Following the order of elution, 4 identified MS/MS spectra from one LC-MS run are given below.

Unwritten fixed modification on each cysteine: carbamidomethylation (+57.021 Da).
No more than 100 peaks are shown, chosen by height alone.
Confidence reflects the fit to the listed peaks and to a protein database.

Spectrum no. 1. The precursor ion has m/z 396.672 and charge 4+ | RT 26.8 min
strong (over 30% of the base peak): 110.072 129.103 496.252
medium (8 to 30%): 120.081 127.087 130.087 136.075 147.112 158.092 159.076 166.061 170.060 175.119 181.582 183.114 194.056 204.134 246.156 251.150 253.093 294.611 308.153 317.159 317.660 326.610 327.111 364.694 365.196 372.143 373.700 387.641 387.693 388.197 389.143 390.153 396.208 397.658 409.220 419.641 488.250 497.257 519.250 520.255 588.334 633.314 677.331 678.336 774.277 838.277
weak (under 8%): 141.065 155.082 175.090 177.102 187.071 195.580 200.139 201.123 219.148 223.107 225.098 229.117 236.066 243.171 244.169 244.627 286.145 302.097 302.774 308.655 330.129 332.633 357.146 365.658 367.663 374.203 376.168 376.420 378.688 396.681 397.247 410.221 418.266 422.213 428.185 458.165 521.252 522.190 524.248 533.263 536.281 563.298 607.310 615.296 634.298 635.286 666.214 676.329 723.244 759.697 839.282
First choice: DHHM[Oxidation]DADIHSYAR (0.99)
Explained peaks: 175.119 = y(1); 246.156 = y(2); 409.220 = y(3); 496.252 = y(4); 633.314 = y(5); 317.159 = y(5)++; 373.700 = y(6)++; 524.248 = y(9)++; 253.093 = b(2); 390.153 = b(3); 195.580 = b(3)++; 326.610 = b(5)++; 723.244 = b(6); 838.277 = b(7); 419.641 = b(7)++; 158.092 = y(1)-NH3; 615.296 = y(5)-H2O; 308.153 = y(5)-H2O++; 364.694 = y(6)-H2O++; 422.213 = y(7)-H2O++; 372.143 = b(3)-H2O; 774.277 = b(7)-CH4SO; 225.098 = a(2); 159.076 = DA-CO internal; 187.071 = DA internal; 201.123 = DI-CO internal; 229.117 = DI internal; 251.150 = IH internal; 302.097 = DAD internal; 110.072 = imm. H; 136.075 = imm. Y; 308.655 = y(5)-H2O++ iso1; 317.660 = y(5)++ iso1; 327.111 = b(5)++ iso1; 374.203 = y(6)++ iso1; 410.221 = y(3) iso1; 497.257 = y(4) iso1; 839.282 = b(7) iso1

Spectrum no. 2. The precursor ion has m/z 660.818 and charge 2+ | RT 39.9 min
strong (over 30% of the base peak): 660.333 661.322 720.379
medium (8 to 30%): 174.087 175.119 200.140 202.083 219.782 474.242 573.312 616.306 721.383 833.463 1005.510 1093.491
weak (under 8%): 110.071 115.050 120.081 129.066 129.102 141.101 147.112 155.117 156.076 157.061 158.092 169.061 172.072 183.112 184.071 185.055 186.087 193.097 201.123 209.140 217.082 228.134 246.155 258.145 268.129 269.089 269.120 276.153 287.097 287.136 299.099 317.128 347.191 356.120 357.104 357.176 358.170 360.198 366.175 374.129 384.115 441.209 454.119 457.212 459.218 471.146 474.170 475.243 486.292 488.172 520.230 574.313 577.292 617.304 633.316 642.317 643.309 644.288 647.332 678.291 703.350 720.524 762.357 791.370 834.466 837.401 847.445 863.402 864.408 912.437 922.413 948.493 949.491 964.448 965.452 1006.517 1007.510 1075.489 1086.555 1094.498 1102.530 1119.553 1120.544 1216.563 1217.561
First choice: NSNGDIFVNNAR (0.99)
Explained peaks: 175.119 = y(1); 246.155 = y(2); 360.198 = y(3); 474.242 = y(4); 573.312 = y(5); 720.379 = y(6); 833.463 = y(7); 948.493 = y(8); 1005.510 = y(9); 1119.553 = y(10); 202.083 = b(2); 488.172 = b(5); 1075.489 = b(10); 158.092 = y(1)-NH3; 457.212 = y(4)-NH3; 703.350 = y(6)-NH3; 1102.530 = y(10)-NH3; 184.071 = b(2)-H2O; 185.055 = b(2)-NH3; 299.099 = b(3)-NH3; 356.120 = b(4)-NH3; 471.146 = b(5)-NH3; 174.087 = a(2); 172.072 = NG internal; 186.087 = NA internal; 287.097 = NGD internal; 374.129 = SNGD internal; 120.081 = imm. F; 475.243 = y(4) iso1; 574.313 = y(5) iso1; 721.383 = y(6) iso1; 834.466 = y(7) iso1; 949.491 = y(8) iso1; 1006.517 = y(9) iso1

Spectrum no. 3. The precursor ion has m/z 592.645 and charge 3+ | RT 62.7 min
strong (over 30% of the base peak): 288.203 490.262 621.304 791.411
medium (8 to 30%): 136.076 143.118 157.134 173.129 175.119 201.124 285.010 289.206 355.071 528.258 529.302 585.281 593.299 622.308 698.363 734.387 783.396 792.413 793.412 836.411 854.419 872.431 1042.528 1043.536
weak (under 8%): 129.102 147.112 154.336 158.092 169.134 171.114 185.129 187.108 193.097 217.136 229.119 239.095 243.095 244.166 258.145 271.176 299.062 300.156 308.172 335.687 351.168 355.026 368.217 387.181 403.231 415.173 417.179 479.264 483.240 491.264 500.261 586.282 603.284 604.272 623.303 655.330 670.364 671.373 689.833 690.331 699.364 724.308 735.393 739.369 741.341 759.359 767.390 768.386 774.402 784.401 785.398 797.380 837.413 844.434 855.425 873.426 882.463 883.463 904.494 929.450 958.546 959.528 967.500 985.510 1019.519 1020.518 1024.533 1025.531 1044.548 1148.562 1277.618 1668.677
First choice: GYGHIGISSLGLMSDIR (0.99)
Explained peaks: 175.119 = y(1); 288.203 = y(2); 403.231 = y(3); 490.262 = y(4); 621.304 = y(5); 734.387 = y(6); 791.411 = y(7); 904.494 = y(8); 415.173 = b(4); 528.258 = b(5); 585.281 = b(6); 698.363 = b(7); 785.398 = b(8); 872.431 = b(9); 985.510 = b(10); 1042.528 = b(11); 158.092 = y(1)-NH3; 271.176 = y(2)-NH3; 604.272 = y(5)-NH3; 767.390 = b(8)-H2O; 854.419 = b(9)-H2O; 967.500 = b(10)-H2O; 1024.533 = b(11)-H2O; 193.097 = a(2); 387.181 = a(4); 500.261 = a(5); 670.364 = a(7); 844.434 = a(9); 143.118 = IG-CO internal; 171.114 = IG internal; 173.129 = IS-CO internal; 201.124 = IS internal; 229.119 = DI internal; 258.145 = GIS internal; 308.172 = GHI internal; 136.076 = imm. Y; 289.206 = y(2) iso1; 491.264 = y(4) iso1; 586.282 = b(6) iso1; 622.308 = y(5) iso1; 671.373 = a(7) iso1; 699.364 = b(7) iso1; 735.393 = y(6) iso1; 792.413 = y(7) iso1; 793.412 = y(7) iso2; 855.425 = b(9)-H2O iso1; 1025.531 = b(11)-H2O iso1; 1043.536 = b(11) iso1; 1044.548 = b(11) iso2

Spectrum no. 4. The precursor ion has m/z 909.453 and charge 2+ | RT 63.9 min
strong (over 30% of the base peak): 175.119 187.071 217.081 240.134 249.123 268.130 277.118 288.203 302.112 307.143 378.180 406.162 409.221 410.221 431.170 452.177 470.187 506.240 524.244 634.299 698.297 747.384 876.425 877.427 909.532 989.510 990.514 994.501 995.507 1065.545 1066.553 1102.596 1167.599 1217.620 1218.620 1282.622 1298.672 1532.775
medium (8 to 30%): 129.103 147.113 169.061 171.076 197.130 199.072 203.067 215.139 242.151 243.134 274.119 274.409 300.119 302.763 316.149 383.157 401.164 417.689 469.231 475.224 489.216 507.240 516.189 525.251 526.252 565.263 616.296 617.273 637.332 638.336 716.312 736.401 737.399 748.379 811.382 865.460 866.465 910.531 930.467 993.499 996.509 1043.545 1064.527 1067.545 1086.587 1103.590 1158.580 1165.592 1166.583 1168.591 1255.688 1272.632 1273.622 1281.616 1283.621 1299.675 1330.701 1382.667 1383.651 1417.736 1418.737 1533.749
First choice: EGVDSLDLLELQQACK (0.99)
Explained peaks: 147.113 = y(1); 307.143 = y(2); 378.180 = y(3); 506.240 = y(4); 634.299 = y(5); 747.384 = y(6); 876.425 = y(7); 989.510 = y(8); 1102.596 = y(9); 1217.620 = y(10); 1330.701 = y(11); 1417.736 = y(12); 1532.775 = y(13); 187.071 = b(2); 401.164 = b(4); 716.312 = b(7); 129.103 = y(1)-H2O; 489.216 = y(4)-NH3; 617.273 = y(5)-NH3; 169.061 = b(2)-H2O; 268.130 = b(3)-H2O; 383.157 = b(4)-H2O; 470.187 = b(5)-H2O; 698.297 = b(7)-H2O; 811.382 = b(8)-H2O; 1166.583 = b(11)-H2O; 203.067 = DS internal; 215.139 = LE-CO internal; 242.151 = LQ internal; 243.134 = LE internal; 316.149 = DSL internal; 507.240 = y(4) iso1; 877.427 = y(7) iso1; 990.514 = y(8) iso1; 1103.590 = y(9) iso1; 1218.620 = y(10) iso1; 1418.737 = y(12) iso1

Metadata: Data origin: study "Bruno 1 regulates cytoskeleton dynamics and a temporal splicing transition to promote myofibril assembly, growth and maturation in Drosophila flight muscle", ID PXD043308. The sample analysed here came from Drosophila melanogaster. Experimental condition: material: flight muscle. Peptides were generated by digestion with trypsin. Precursors were fragmented using HCD; instrument: Q Exactive HF.